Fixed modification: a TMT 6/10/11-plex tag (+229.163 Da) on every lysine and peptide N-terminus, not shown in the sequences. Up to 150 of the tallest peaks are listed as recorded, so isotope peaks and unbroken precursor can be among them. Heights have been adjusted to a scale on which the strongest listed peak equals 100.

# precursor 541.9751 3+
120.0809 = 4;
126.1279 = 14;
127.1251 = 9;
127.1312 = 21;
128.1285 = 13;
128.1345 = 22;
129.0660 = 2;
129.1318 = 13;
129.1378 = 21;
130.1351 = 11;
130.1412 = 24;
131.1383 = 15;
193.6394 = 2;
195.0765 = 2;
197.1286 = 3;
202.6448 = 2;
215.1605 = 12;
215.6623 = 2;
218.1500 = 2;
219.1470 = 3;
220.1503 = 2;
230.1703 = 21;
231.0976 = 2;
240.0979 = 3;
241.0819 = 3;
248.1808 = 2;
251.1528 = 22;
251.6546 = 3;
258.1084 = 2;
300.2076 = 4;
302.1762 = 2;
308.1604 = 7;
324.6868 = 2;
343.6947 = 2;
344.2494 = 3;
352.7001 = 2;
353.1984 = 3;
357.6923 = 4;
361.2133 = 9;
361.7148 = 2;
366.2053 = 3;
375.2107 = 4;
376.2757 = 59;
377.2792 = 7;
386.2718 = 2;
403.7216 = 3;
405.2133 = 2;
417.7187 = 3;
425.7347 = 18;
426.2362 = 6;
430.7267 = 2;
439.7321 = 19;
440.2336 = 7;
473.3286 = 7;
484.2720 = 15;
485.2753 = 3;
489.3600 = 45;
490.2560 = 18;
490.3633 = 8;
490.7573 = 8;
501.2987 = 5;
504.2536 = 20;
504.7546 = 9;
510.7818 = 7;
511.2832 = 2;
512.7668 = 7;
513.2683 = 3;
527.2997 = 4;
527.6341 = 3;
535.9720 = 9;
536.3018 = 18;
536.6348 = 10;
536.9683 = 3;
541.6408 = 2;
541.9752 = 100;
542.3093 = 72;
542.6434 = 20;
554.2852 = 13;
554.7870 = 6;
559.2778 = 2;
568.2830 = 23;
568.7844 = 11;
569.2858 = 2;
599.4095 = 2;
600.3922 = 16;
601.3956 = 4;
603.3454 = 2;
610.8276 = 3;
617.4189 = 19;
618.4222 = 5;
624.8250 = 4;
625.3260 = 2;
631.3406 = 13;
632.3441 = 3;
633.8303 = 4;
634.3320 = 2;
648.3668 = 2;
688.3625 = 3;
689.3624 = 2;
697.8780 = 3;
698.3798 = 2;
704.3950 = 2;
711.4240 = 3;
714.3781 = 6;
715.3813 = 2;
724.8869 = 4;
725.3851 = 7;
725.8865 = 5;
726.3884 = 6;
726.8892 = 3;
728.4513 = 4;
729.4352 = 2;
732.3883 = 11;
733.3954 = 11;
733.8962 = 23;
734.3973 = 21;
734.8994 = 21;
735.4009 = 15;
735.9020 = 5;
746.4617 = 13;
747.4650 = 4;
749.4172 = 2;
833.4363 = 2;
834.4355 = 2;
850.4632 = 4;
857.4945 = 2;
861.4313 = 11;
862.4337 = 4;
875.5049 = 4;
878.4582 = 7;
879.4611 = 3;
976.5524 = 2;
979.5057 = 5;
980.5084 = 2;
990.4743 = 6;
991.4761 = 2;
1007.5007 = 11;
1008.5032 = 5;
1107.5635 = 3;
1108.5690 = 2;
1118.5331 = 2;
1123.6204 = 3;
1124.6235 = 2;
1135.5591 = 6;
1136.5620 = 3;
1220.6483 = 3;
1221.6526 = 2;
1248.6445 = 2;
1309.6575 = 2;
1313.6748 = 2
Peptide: RDFTEEQLK (almost certain)
Modifications: only the fixed ones
Molecular formula: C66[13C]8H120N16[15N]2O22
Mass error: +0.1 ppm
Source protein: Muscle-specific protein 20 (Mp20, P14318)
Observed mass: 1622.903 Da
Stretches of unproven order: none
Explained peaks:
precursor^3: 541.98
precursor^3 M+1: 542.31
y1: 376.28
y2: 489.36
tag reporter: 130.14
b7^2: 568.28
b2^2: 251.15
tag reporter: 128.13
tag reporter: 129.14
tag reporter: 127.13
intact tag: 230.17
b6^2: 504.25
precursor^3 M+2: 542.64
y3: 617.42
b5^2: 439.73
precursor-17^3: 536.30
y3-17: 600.39
b2-17: 484.27
tag reporter: 131.14
tag reporter: 126.13
y4: 746.46
tag reporter: 128.13
tag reporter: 129.13
b3-17: 631.34
tag reporter: 130.14
b7^2 M+1: 568.78
b5-17: 861.43
b4-17: 732.39
b6: 1007.50
precursor-17^3 M+1: 536.63
b6^2 M+1: 504.75
precursor-18^3: 535.97
tag reporter: 127.13
y2 M+1: 490.36
b5: 878.46
y1 M+1: 377.28
b5^2 M+1: 440.23
b6-17: 990.47
b7: 1135.56
a6: 979.51
b6 M+1: 1008.50
b2: 501.30
y3 M+1: 618.42
y5: 875.50
imm(F): 120.08
b4^2: 375.21
a5: 850.46
b8^2: 624.83
y4-18: 728.45
y3-17 M+1: 601.40
b5-17 M+1: 862.43
y4 M+1: 747.47
y7: 1123.62
b7 M+1: 1136.56
a8: 1220.65
b2^2 M+1: 251.65
b3-17 M+1: 632.34
int. EQ-18: 240.10
a7: 1107.56
b5 M+1: 879.46
precursor-17^3 M+2: 536.97
b4-18^2: 366.21
b2-17 M+1: 485.28
y8-18^2: 610.83
b7^2 M+2: 569.29
b8^2 M+1: 625.33
b1^2: 193.64
b1: 386.27
a6 M+1: 980.51
b7-17: 1118.53
b3^2: 324.69
b4: 749.42
b5-18^2: 430.73
y3-18: 599.41
b6-17 M+1: 991.48
int. TE: 231.10
int. EQ: 258.11
a8 M+1: 1221.65
y5-18: 857.49
b7-18^2: 559.28
y6: 976.55
b3: 648.37
b8: 1248.64
y7 M+1: 1124.62
a7 M+1: 1108.57
y4-17: 729.44

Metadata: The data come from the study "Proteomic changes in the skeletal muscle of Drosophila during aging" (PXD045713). Sample source (organism): Drosophila melanogaster. Sample details: run type: fraction series; strain: w1118; material: thorax (skeletal muscle), male; mixed conditions: age 1 week and 8 weeks; fraction: 9. Protease used: trypsin. Data were collected with HCD fragmentation on Orbitrap Fusion.